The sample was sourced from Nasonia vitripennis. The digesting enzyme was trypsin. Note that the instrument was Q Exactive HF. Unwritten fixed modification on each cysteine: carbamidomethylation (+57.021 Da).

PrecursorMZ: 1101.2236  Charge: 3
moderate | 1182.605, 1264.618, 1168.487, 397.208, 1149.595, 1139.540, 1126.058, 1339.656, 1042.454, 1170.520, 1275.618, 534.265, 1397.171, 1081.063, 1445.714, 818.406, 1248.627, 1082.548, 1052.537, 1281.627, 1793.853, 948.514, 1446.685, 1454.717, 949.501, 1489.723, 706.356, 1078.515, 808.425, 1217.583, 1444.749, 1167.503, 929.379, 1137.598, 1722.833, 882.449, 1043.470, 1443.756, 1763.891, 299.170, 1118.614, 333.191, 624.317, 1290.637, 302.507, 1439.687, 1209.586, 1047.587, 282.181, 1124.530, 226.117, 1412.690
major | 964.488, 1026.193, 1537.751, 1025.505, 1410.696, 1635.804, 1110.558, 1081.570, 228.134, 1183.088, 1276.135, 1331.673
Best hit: NLPAIDQWLTENLASPQPFDKDALQYWK
Probability: 98%
Mods: none
Formula: C153H225N37O45
Share of listed intensity explained: 38%
Bonds covered: 14 of 27
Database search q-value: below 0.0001
Measured neutral mass: 3300.649 Da
Residues the ladder does not order: N1-L2, P3-I5, D6-Q7, T10-E11, N12-L13, P18-D22, A23-L24, Q25-Y26, W27-K28
Marked peaks:
228.134  b2
282.181  LPA internal
299.170  NLA internal
333.191  y2
397.208  PAID internal
624.317  y4
808.425  y6
818.406  y13++
1025.505  y26+++
1126.058  y19++
1182.605  y20++
1264.618  b11-NH3
1275.618  y21++
1281.627  b11
1339.656  b24++
1397.171  y23++
1410.696  y11
1537.751  y26++
1635.804  y13
1722.833  y14
1763.891  b16
1793.853  y15